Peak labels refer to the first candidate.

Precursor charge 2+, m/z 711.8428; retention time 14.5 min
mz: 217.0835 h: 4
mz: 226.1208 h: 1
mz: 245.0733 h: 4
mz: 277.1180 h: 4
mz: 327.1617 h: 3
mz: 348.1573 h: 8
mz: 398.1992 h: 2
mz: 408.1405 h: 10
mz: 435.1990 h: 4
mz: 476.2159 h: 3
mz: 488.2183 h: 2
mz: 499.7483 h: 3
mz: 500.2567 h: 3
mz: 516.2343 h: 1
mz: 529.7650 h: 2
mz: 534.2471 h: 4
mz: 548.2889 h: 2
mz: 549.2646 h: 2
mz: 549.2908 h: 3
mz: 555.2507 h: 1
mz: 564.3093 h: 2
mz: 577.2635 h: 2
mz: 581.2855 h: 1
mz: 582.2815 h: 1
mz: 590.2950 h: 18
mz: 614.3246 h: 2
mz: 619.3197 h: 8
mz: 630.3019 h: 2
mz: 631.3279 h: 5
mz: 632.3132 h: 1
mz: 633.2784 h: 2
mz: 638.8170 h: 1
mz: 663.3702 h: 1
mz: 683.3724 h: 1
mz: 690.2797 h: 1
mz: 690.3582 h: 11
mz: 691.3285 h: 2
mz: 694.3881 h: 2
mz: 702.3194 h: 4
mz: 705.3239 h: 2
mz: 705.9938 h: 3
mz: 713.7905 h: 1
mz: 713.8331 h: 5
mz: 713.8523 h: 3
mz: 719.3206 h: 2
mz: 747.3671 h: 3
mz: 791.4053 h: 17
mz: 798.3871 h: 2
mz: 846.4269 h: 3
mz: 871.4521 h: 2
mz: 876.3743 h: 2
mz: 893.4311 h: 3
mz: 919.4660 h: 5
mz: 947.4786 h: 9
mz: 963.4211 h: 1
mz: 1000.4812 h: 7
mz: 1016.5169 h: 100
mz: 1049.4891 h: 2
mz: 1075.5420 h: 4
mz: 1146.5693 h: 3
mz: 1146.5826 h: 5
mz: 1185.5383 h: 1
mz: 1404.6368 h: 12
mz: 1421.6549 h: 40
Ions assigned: y6 = 747.3671 | y7 +V = 846.4269 | y8 +T = 947.4786 | y10 +GA = 1075.5420 | y11 +A = 1146.5693 | b2 +FE = 277.1180 | b3 +A = 348.1573 | b5 +GA = 476.2159 | b6 +T = 577.2635 | y5-H2O = 614.3246 | y10-NH3++ = 529.7650 | a6 = 549.2646
Putative peptide: FEAGATVDENTLR
Probability correct: 0.70
Observed mass: 1421.671 Da

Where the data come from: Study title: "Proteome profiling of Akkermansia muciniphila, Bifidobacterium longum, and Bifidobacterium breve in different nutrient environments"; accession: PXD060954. The sample analysed here came from Akkermansia muciniphila ATCC BAA-835. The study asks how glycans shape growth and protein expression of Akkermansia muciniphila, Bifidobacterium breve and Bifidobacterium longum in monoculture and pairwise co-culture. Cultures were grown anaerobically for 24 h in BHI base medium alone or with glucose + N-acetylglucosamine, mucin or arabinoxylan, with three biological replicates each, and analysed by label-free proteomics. Sample details: strain: ATCC BAA-835; treatment: monoculture; medium: BHI base medium; material: cell pellet; time: 24 h. Peptides were generated by digestion with trypsin. The instrument used was timsTOF Pro.